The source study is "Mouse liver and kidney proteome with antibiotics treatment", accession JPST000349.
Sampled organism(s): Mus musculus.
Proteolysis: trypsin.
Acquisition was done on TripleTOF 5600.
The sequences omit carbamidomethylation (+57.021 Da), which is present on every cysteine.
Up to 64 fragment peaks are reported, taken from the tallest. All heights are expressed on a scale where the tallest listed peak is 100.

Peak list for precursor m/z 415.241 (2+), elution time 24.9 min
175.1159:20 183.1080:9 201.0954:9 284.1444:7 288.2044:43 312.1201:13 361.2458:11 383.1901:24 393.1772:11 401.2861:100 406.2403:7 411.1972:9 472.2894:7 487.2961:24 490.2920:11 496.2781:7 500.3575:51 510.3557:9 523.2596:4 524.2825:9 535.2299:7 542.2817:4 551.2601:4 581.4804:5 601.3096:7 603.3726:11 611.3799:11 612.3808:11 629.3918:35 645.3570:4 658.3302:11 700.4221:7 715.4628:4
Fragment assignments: 175.1159 y1 +R | 288.2044 y2 +I | 401.2861 y3 +I | 500.3575 y4 +V | 629.3918 y5 +E | 700.4221 y6 +A | 542.2817 b5 | 611.3799 y5-H2O | 612.3808 y5-NH3 | 312.1201 b3-H2O | 406.2403 prec-H2O²⁺
Leading candidate: EAEVIIR, very high, 98%
Chemical formula: C36H64N10O12
Theoretical neutral mass: 828.4705 Da
Share of listed intensity explained: 60%
Bonds covered: 6 of 6
Residues the ladder does not order: none